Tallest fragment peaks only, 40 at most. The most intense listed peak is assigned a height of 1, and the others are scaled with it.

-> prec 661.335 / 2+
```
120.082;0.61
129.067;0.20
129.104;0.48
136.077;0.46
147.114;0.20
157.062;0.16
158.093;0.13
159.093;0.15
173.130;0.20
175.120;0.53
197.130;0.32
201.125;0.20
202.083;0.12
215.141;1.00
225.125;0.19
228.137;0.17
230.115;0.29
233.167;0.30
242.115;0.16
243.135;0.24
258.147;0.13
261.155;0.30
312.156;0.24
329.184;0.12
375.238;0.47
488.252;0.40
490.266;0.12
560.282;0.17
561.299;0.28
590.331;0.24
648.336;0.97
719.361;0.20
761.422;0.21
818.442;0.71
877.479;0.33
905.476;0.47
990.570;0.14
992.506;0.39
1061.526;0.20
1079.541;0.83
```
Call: ELSSSGISADLSR (0.99)
Monoisotopic mass: 1320.6521 Da
Share of listed intensity explained: 59%
Cleavages seen: 10 of 12
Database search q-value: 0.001
Protein's organism: Homo sapiens
Peak annotations:
```
120.082;0.61 = none
129.067;0.20 = none
129.104;0.48 = none
136.077;0.46 = none
147.114;0.20 = none
157.062;0.16 = none
158.093;0.13 = y1-NH3
159.093;0.15 = none
173.130;0.20 = internal-LS-CO
175.120;0.53 = y1
197.130;0.32 = none
201.125;0.20 = internal-LS
202.083;0.12 = none
215.141;1.00 = a2
225.125;0.19 = b2-H2O
228.137;0.17 = none
230.115;0.29 = none
233.167;0.30 = none
242.115;0.16 = none
243.135;0.24 = b2
258.147;0.13 = internal-SGI
261.155;0.30 = none
312.156;0.24 = b3-H2O
329.184;0.12 = internal-GISA
375.238;0.47 = y3
488.252;0.40 = none
490.266;0.12 = y4
560.282;0.17 = none
561.299;0.28 = y5
590.331;0.24 = none
648.336;0.97 = y6
719.361;0.20 = none
761.422;0.21 = y7
818.442;0.71 = y8
877.479;0.33 = none
905.476;0.47 = y9
990.570;0.14 = none
992.506;0.39 = y10
1061.526;0.20 = y11-H2O
1079.541;0.83 = y11
```

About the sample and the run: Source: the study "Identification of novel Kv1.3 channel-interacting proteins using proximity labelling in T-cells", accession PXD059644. Taxon: Homo sapiens. Sample conditions: strain: Jurkat clone E6-1; material: cells; medium: RPMI-1640 with 10% FBS. Digestion enzyme: trypsin. Spectra from Q Exactive. Multiply charged fragments may be listed at their singly charged m/z, since the data were charge-deconvoluted.